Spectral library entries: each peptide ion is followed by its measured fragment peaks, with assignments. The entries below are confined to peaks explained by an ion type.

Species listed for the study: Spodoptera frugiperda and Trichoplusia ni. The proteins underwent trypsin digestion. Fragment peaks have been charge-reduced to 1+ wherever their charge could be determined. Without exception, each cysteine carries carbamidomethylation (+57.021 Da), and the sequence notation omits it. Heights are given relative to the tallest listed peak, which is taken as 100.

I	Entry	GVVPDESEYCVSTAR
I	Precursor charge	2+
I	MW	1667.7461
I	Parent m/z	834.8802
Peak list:
[1413.591, 100] = y12
[213.086, 50] = internal PD
[856.395, 46] = y7
[1072.470, 43] = y9
[157.097, 42] = b2
[1201.512, 34] = y10
[1316.539, 34] = y11
[342.129, 34] = internal PDE
[129.102, 29] = a2
[693.336, 28] = y6
[434.234, 27] = y4
[985.438, 22] = y8
[185.092, 21] = internal PD-28
[175.119, 14] = y1
[533.303, 13] = y5
[1395.578, 11] = y12-18
[256.165, 10] = b3
[429.161, 10] = internal PDES
[558.202, 8] = internal PDESE
[1183.501, 7] = y10-18
[347.203, 6] = y3
[246.156, 5] = y2
[245.076, 4] = internal DE
[217.081, 4] = internal ES
[721.266, 4] = internal PDESEY
[1298.524, 4] = y11-18
[332.108, 4] = internal DES
[1054.457, 3] = y9-18
[199.071, 3] = internal ES-18
[136.075, 3] = imm Y
[314.098, 2] = internal DES-18
[967.426, 2] = y8-18
[169.133, 2] = internal VP-28
[417.208, 2] = y4-17
[312.154, 2] = internal VPD
[197.128, 2] = internal VP
[380.144, 1] = internal SEY
[229.130, 1] = y2-17
[756.834, 1] = y13^2+
[324.117, 1] = internal PDE-18
[441.198, 1] = internal VPDE
$$$$
Conf.: 99%

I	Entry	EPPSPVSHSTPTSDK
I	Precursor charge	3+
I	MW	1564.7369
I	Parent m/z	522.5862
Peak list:
[209.092, 100] = b2-18
[1155.564, 81] = y11
[157.097, 68] = internal PS-28
[110.072, 68] = imm H
[959.442, 67] = y9
[547.272, 52] = y5
[185.092, 41] = internal PS
[169.134, 40] = internal PV-28
[735.352, 36] = y7
[129.102, 36] = y1-18
[872.411, 31] = y8
[147.113, 31] = y1
[1242.596, 26] = y12
[199.108, 26] = a2
[130.086, 22] = y1-17
[941.432, 18] = y9-18
[349.171, 17] = y3
[225.098, 17] = internal SH
[284.160, 16] = internal SPV
[197.129, 16] = internal PV
[648.320, 16] = y6
[1137.553, 16] = y11-18
[1339.649, 13] = y13
[262.139, 13] = y2
[167.081, 12] = internal PS-18
[401.166, 10] = internal PTSD
[266.150, 9] = internal SPV-18
[854.401, 9] = y8-18
[1224.586, 8] = y12-18
[450.222, 7] = y4
[508.250, 6] = internal PVSHS
[197.103, 6] = internal SH-28
[421.221, 5] = internal PVSH
[609.298, 5] = b12^2+
[717.340, 5] = y7-18
[306.146, 5] = b3-18
$$$$
Conf.: 99%